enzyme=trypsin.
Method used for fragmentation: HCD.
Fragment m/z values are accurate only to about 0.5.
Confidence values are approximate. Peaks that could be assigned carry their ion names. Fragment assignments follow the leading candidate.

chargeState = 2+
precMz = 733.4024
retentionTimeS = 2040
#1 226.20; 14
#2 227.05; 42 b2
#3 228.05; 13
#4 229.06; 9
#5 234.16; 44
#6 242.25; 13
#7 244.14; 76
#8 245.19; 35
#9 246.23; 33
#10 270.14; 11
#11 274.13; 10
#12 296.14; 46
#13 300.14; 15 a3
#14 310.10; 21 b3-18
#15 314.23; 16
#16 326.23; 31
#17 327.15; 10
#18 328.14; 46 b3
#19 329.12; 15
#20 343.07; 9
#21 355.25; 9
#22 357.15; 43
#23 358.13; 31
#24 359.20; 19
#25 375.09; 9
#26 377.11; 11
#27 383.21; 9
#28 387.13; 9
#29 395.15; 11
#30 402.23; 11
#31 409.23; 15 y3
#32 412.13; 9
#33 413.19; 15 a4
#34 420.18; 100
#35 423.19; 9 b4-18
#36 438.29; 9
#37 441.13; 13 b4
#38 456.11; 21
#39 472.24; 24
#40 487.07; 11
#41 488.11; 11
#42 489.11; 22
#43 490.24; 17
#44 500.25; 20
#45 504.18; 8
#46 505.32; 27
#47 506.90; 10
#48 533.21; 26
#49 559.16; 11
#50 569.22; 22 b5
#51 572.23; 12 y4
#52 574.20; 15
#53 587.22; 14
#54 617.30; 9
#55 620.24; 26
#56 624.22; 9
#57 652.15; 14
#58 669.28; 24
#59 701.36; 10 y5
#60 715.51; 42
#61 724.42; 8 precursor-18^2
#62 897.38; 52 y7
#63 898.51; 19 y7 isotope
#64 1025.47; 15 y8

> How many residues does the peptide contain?
The peptide is 12 residues long.

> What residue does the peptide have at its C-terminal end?
K (lysine).

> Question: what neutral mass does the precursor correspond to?
1464.790 Da [(m/z − 1.00728) × 2].

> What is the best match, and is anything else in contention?
PETLKPVEYYVK
Confidence: 99%